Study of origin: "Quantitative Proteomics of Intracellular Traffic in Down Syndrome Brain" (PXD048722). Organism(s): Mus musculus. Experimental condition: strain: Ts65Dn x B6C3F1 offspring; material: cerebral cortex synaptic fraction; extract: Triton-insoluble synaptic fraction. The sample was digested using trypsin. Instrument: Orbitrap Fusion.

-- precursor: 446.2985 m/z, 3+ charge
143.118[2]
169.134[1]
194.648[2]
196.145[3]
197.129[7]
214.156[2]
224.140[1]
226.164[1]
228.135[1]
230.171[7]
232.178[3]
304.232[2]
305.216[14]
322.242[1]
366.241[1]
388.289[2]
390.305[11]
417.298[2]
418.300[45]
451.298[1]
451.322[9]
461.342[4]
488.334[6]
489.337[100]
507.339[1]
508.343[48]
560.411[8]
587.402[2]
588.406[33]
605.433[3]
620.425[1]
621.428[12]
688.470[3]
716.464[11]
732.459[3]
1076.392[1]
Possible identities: {"[+304.2071]-LAVQIGK[+304.2071]": "fairly confident, 95%"}
PTMs: a TMTpro tag on the N-terminus and a TMTpro tag on K7; Formula: C49[13C]14H111N11[15N]4O15; Calculated monoisotopic mass: 1335.8735 Da; Precursor error: +0.1 ppm; Matched intensity: 86%; Cleavages seen: 6 of 6; Measured neutral mass: 1335.874 Da; Order not fixed by the main ion series: none
Peak assignments:
143.118[2] <?>
169.134[1] <?>
194.648[2] <?>
196.145[3] <?>
197.129[7] <?>
214.156[2] <?>
224.140[1] <?>
226.164[1] <y1++>
228.135[1] <int(VQ)>
230.171[7] <?>
232.178[3] <?>
304.232[2] <?>
305.216[14] <tag ion>
322.242[1] <?>
366.241[1] <?>
388.289[2] <?>
390.305[11] <a1+>
417.298[2] <?>
418.300[45] <b1+>
451.298[1] <?>
451.322[9] <y1+>
461.342[4] <a2+>
488.334[6] <?>
489.337[100] <b2+>
507.339[1] <?>
508.343[48] <y2+>
560.411[8] <a3+>
587.402[2] <?>
588.406[33] <b3+>
605.433[3] <?>
620.425[1] <?>
621.428[12] <y3+>
688.470[3] <a4+>
716.464[11] <b4+>
732.459[3] <y4-NH3+>
1076.392[1] <?>